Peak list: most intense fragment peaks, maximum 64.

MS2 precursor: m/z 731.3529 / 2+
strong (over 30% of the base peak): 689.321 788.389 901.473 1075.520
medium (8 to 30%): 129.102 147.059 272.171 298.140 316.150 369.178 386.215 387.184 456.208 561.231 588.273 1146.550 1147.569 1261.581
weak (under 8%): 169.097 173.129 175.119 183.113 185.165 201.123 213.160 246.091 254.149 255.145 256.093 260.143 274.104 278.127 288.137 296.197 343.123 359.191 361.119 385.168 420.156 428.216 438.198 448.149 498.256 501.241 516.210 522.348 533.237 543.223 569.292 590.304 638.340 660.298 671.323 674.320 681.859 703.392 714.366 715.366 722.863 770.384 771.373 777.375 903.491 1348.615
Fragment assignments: 175.119 -> y1+ +R, 272.171 -> y2+ +P, 386.215 -> y3+ +N, 501.241 -> y4+ +D, 588.273 -> y5+ +S, 689.321 -> y6+ +T, 788.389 -> y7+ +V, 901.473 -> y8+ +I, 1075.520 -> y9+ +C[Propionamide], 1146.550 -> y10+ +A, 1261.581 -> y11+ +D, 1348.615 -> y12+ +S, 201.123 -> b2+ +LS, 316.150 -> b3+ +D, 387.184 -> b4+ +A, 561.231 -> b5+ +C[Propionamide], 674.320 -> b6+ +I, 255.145 -> y2-NH3+, 770.384 -> y7-H2O+, 183.113 -> b2-H2O+, 298.140 -> b3-H2O+, 369.178 -> b4-H2O+, 543.223 -> b5-H2O+, 173.129 -> a2+, 359.191 -> a4+, 533.237 -> a5+, 185.165 -> int(IV-CO), 213.160 -> int(IV), 246.091 -> int(AC[Propionamide]), 256.093 -> int(SDA-H2O), 260.143 -> int(C[Propionamide]I-CO), 274.104 -> int(SDA), 288.137 -> int(C[Propionamide]I), 361.119 -> int(DAC[Propionamide]), 448.149 -> int(SDAC[Propionamide])
Sequence: LSDAC[Propionamide]IVTSDNPR
Est. probability: 90%
Modifications: propionamide on C5; Molecular formula: C59H100N18O23S; Monoisotopic mass: 1460.6929 Da; Error: -1.2 ppm; Bonds covered: 12 of 12; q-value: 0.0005; Order taken from the database: none

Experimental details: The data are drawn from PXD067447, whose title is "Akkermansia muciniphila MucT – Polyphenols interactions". Origin (species): Akkermansia muciniphila ATCC BAA-835. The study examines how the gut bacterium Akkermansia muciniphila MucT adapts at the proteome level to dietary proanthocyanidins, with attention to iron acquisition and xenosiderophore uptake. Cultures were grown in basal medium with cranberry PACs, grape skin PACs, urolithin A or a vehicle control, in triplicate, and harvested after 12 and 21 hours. The sample: strain: MucT (ATCC BAA-835); material: cells; medium: basal medium; treatment: vehicle control; time: 21 h. Protease for the digest: trypsin. Note that the data were acquired on Orbitrap Exploris 480 with HCD fragmentation.